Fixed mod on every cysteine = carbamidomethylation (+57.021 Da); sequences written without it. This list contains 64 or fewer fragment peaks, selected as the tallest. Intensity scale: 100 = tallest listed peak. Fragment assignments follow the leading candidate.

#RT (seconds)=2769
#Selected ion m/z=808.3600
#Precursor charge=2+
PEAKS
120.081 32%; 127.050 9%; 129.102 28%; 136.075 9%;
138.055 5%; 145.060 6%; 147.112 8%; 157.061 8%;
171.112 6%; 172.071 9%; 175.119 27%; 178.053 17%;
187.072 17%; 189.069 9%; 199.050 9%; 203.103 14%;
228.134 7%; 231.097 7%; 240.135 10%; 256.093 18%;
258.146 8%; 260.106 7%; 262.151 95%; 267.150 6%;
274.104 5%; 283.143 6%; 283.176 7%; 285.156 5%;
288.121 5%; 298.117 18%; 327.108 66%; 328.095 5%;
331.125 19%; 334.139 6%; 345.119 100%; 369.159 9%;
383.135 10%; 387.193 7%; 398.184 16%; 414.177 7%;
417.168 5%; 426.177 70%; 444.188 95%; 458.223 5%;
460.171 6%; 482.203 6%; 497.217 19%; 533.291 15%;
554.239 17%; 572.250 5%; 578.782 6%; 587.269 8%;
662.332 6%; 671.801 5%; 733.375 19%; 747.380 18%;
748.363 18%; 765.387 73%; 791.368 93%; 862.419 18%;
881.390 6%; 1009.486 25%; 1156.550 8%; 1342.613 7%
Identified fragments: immonium F at 120.081 | y1-H2O+ at 129.102 | y8+ at 1009.486 | b3+ at 331.125 | y6+ at 733.375 | b2-H2O+ at 256.093 | y7+ at 862.419 | y4+ at 533.291 | y9+ at 1156.550 | y2-H2O+ at 258.146 | y1+ at 147.112 | y11+ at 1342.613 | y3-H2O+ at 387.193 | y9++ at 578.782 | b1+ at 145.060 | b4+ at 460.171 | y5+ at 662.332 | y11++ at 671.801 | b2+ at 274.104
Ranked matches:
* (carb)-TEGEFFEAEKEEK (prob. 0.85)
Mods: carbamylation on the N-terminus | Chemical formula: C70H102N16O28 | Intensity explained: 20% | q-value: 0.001 | Measured neutral mass: 1614.705 Da

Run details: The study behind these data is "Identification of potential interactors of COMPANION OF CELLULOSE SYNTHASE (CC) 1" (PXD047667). Source organism: Arabidopsis thaliana. Conditions of this sample: material: seedlings; time: 10 days growth; medium: liquid half-strength Murashige and Skoog with 1% sucrose; extract: microsomal fraction, anti-GFP immunoprecipitation. Proteins were proteolysed with trypsin. How were the spectra acquired? On Q Exactive HF, using HCD.